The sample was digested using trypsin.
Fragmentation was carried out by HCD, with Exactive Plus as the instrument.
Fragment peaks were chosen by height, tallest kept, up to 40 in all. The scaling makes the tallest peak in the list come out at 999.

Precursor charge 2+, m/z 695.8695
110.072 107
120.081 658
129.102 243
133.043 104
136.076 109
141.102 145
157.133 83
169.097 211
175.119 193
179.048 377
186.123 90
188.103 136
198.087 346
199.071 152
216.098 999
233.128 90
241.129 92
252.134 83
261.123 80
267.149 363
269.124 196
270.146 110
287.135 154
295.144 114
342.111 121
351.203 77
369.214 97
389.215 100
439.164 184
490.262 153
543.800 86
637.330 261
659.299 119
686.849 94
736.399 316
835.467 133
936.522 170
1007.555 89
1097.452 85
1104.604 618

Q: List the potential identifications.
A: {"NTAPATVVFTGGGAK": "near certain"}

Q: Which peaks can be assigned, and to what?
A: 389.22 y5+, 490.26 y6+, 637.33 y7+, 736.40 y8+, 835.47 y9+, 936.52 y10+, 1007.56 y11+, 1104.60 y12+, 216.10 b2+, 287.14 b3+, 129.10 y1-H2O+, 543.80 y12-H2O++, 198.09 b2-H2O+, 199.07 b2-NH3+, 269.12 b3-H2O+, 188.10 a2+, 141.10 int(AP-CO), 169.10 int(AP), 252.13 int(TAP-H2O), 270.15 int(TAP), 369.21 int(PATV), 120.08 F immonium